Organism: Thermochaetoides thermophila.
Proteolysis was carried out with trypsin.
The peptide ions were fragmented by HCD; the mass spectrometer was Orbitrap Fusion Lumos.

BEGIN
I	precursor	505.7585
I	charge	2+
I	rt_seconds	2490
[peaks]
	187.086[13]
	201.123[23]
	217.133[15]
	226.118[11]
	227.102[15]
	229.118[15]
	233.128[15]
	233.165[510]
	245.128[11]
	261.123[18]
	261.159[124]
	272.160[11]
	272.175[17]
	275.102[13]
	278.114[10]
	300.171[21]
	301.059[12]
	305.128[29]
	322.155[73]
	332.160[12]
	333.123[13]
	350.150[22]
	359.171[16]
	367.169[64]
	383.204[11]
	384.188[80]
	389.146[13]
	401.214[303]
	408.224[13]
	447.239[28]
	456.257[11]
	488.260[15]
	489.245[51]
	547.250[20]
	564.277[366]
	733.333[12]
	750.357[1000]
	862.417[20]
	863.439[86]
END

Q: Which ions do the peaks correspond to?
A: 401.214 (y3 +PER), 564.277 (y4 +Y), 750.357 (y5 +W), 863.439 (y6 +L), 261.159 (b2 +FL), 447.239 (b3 +W), 383.204 (y3-18), 384.188 (y3-17), 547.250 (y4-17), 733.333 (y5-17), 367.169 (y5-17^2+), 233.165 (a2), 227.102 (int. PE), 233.128 (int. YP-28), 261.123 (int. YP), 272.175 (int. LW-28), 300.171 (int. LW), 322.155 (int. WY-28), 350.150 (int. WY)

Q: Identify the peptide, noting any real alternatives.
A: FLWYPER, 0.99